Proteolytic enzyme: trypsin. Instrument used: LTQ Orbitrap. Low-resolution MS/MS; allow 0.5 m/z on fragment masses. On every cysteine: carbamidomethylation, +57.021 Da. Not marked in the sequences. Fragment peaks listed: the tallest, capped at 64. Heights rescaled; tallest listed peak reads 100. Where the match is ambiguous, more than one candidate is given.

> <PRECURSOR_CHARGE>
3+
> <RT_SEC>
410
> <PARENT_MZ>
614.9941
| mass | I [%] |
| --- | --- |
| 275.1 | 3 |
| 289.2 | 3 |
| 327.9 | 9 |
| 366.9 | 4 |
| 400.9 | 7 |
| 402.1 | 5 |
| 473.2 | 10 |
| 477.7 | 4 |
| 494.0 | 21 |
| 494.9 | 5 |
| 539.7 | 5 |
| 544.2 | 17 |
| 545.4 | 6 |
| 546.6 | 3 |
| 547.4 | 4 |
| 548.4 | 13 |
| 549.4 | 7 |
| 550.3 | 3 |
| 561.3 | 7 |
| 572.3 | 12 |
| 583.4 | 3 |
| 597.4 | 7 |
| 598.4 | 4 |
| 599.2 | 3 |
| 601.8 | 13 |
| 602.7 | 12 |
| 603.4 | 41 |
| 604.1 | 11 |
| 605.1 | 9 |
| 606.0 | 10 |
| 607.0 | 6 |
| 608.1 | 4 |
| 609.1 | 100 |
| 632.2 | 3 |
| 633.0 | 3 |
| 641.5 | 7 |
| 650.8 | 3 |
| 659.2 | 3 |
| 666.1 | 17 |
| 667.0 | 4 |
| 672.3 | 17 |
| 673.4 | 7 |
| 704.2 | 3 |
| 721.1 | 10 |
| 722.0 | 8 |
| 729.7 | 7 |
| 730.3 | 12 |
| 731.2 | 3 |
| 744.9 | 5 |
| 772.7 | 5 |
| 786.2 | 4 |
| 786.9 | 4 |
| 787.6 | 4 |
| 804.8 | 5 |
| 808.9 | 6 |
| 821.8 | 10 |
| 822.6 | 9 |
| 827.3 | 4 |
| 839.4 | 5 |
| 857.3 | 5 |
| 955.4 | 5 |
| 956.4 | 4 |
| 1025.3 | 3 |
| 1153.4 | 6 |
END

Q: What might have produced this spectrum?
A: EAAIQKSEGEKQAAINR
Posterior probability: 0.99

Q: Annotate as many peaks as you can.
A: 289.2 is y2; 402.1 is y3; 473.2 is y4; 494.0 is y9++; 544.2 is y5; 545.4 is y5 isotope; 548.4 is y15+++; 572.3 is y16+++; 601.8 is y11++; 609.1 is p-H2O+++; 666.1 is y12++; 672.3 is y6; 673.4 is y6 isotope; 721.1 is b14++ or y13-H2O++; 730.3 is y13++; 821.8 is y15++

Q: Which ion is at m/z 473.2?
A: m/z 473.2 is due to y4, that is, the last 4 residues (AINR), charge 1+.

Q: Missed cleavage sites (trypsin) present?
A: After K6 and K11; 2 in total.

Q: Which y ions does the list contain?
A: y2, y3, y4, y5, y6, y9, y11, y12, y13, y15 and y16.

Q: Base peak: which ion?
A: m/z 609.1 is p-H2O+++: the whole peptide after loss of water.